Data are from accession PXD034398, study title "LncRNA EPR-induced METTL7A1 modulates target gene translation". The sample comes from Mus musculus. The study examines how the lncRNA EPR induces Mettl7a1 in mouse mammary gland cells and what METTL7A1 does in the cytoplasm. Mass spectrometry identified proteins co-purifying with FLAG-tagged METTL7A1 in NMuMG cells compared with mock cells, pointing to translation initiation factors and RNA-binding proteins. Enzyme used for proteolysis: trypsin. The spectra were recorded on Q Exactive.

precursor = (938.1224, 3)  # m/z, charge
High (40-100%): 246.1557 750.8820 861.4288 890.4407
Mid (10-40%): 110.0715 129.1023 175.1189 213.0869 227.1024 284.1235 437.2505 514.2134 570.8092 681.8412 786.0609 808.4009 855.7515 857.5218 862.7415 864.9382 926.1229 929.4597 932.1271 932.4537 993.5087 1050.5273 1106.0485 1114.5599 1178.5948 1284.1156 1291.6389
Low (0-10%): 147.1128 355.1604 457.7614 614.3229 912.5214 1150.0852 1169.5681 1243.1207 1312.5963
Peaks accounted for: 175.1189 = y1, 246.1557 = y2, 457.7614 = y8++, 570.8092 = y10++, 614.3229 = y11++, 750.8820 = y13++, 808.4009 = y14++, 864.9382 = y15++, 929.4597 = y16++, 993.5087 = y17++, 1050.5273 = y18++, 1114.5599 = y19++, 1150.0852 = y20++, 1178.5948 = y21++, 1243.1207 = y22++, 1291.6389 = y23++, 861.4288 = y23+++, 890.4407 = y24+++, 514.2134 = b5, 1312.5963 = b12, 1284.1156 = b23++, 1106.0485 = y19-NH3++, 1169.5681 = y21-H2O++, 213.0869 = b2-H2O, 932.1271 = precursor-H2O+++, 932.4537 = precursor-NH3+++, 227.1024 = int PE, 284.1235 = int PEG, 355.1604 = int PEGA
Sequences that fit:
1. [Acetyl]-TSPEGAQNKEIDC[Carbamidomethyl]LSPEAQRLAEAR (confidence 99%)
Formula: C115H190N36O44S
Monoisotopic mass: 2811.3457 Da
Precursor mass error: -0.1 ppm
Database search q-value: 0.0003
Organism: Mus musculus
Observed mass: 2811.345 Da
Order not shown by the fragments: C13-L14, P16-E17, A18-E23